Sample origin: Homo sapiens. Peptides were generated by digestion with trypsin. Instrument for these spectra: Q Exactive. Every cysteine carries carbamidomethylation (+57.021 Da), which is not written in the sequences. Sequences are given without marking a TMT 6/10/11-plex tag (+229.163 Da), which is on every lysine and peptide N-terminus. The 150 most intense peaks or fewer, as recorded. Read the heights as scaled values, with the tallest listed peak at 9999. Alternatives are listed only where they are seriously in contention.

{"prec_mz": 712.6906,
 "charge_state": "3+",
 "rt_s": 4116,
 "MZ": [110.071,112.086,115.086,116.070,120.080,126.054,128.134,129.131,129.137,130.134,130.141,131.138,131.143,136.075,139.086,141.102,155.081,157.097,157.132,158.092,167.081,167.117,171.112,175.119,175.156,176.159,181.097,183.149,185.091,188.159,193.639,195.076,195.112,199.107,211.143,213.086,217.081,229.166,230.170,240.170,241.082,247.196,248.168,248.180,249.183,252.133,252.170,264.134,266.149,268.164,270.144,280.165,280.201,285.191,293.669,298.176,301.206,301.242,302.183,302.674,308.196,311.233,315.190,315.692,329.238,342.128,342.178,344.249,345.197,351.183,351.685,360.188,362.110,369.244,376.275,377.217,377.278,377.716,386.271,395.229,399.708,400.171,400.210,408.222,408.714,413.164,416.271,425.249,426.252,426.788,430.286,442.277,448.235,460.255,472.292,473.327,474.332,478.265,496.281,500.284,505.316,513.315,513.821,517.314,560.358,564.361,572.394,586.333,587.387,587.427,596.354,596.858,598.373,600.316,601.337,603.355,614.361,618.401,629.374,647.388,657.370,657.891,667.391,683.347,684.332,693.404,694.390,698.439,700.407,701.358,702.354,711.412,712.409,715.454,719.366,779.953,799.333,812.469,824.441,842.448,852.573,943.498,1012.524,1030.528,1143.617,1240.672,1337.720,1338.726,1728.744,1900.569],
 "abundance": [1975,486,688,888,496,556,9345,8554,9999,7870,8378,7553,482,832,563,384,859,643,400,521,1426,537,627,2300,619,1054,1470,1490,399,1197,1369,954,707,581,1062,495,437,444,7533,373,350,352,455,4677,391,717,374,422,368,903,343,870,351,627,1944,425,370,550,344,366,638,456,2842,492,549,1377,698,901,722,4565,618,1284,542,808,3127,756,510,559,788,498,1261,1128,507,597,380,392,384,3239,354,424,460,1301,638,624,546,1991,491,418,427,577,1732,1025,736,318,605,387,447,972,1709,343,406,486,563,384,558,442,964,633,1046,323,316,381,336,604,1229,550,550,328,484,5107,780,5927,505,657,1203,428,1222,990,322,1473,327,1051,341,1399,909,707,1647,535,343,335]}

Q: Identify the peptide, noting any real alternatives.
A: {"RMS[+79.9663]DPPLSTMPTAPGLR": "high, 99%"}

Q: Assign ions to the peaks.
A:
Imm-R-NH3	112.086
reporter ion	128.134
reporter ion	129.131
reporter ion	129.137
reporter ion	130.134
reporter ion	130.141
reporter ion	131.138
reporter ion	131.143
y1-NH3	158.092
y1	175.119
b1++	193.639
whole tag	230.170
internal PTA-H2O	252.133
internal PGL	268.164
internal PTA	270.144
internal PLS-H2O	280.165
b3-H3PO4++	293.669
internal PLS	298.176
internal PPL	308.196
b4-H3PO4++	351.183
b4-H3PO4++ iso1	351.685
b1	386.271
internal PPLS	395.229
b5-H3PO4++	399.708
b4++	400.171
b5-H3PO4++ iso1	400.210
y4-NH3	425.249
y4-NH3 iso1	426.252
y4	442.277
b6-H3PO4++	448.235
b2-NH3	500.284
y5	513.315
b2	517.314
b3-H3PO4	586.333
y6-H2O	596.354
y6	614.361
y7-H2O	693.404
y7-NH3	694.390
b4-H3PO4	701.358
b4	799.333
y8-H2O	824.441
y8	842.448
y9	943.498
y10-H2O	1012.524
y10	1030.528
y11	1143.617
y12	1240.672
y13	1337.720
y13 iso1	1338.726

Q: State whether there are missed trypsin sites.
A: 1 altogether: after R1.

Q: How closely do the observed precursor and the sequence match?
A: The calculated m/z comes out at 712.6897, for an error of +1.3 ppm.

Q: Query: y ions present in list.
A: y1, y4, y5, y6, y8, y9, y10, y11, y12 and y13.